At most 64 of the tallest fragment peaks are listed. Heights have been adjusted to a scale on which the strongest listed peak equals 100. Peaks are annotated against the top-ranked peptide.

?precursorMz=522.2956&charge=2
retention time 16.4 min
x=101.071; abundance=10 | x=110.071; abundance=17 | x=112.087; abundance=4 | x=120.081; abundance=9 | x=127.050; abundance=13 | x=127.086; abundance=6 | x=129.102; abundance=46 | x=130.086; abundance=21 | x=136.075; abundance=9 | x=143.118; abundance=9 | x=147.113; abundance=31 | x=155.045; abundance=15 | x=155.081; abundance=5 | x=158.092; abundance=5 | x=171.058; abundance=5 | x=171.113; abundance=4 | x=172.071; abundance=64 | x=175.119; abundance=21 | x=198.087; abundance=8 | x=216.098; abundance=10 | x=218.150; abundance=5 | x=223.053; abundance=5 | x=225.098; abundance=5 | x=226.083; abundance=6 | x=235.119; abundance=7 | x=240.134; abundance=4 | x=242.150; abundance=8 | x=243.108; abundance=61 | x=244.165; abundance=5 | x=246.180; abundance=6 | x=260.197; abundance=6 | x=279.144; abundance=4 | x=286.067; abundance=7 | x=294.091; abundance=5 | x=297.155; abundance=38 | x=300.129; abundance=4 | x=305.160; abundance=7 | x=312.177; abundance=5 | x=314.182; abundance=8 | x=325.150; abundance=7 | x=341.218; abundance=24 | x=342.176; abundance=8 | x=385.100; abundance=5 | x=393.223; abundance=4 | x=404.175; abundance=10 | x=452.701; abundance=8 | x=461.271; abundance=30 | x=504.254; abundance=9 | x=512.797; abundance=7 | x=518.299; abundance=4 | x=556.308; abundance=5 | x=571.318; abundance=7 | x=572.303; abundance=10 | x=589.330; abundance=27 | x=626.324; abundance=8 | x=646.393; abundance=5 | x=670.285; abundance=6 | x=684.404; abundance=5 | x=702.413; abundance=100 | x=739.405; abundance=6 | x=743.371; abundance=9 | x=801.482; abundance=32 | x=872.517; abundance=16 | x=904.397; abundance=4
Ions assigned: {"y1 +K": 147.11, "y2 +V": 246.18, "y4 +SQ": 461.27, "y5 +Q": 589.33, "y6 +L": 702.41, "y7 +V": 801.48, "y8 +A": 872.52, "b2 +GN": 172.07, "b3 +A": 243.11, "b4 +V": 342.18, "y1-H2O": 129.10, "y1-NH3": 130.09, "y5-H2O": 571.32, "y5-NH3": 572.30, "y6-H2O": 684.40, "b2-NH3": 155.05, "b3-H2O": 225.10, "b3-NH3": 226.08, "b4-NH3": 325.15, "a4": 314.18, "int AV-CO": 143.12, "int AV": 171.11, "int QS-H2O": 198.09, "int QS": 216.10, "int LQ": 242.15, "int VLQ": 341.22, "imm Q": 101.07}
Candidates, best first: {"GNAVLQSQVK": "99%"}
Mods: none
Formula: C44H78N14O15
Calculated mass: 1042.5771 Da
Share of listed intensity explained: 67%
Backbone bonds with an ion: 7 of 9
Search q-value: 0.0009
Source protein: Nebulette (NEBL, O76041)
Protein positions: 329-338
Organism: Homo sapiens
Precursor neutral mass: 1042.577 Da
Residues the ladder does not order: G1-N2, S7-Q8

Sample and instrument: Species: Homo sapiens. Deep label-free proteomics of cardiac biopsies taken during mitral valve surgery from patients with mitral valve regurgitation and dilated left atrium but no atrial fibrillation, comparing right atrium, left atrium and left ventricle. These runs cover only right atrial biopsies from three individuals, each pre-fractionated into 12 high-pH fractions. The sample: material: right atrium biopsy; clinical group: mitral valve regurgitation; fraction: 11. Digestion: trypsin. Instrument: Q Exactive, HCD.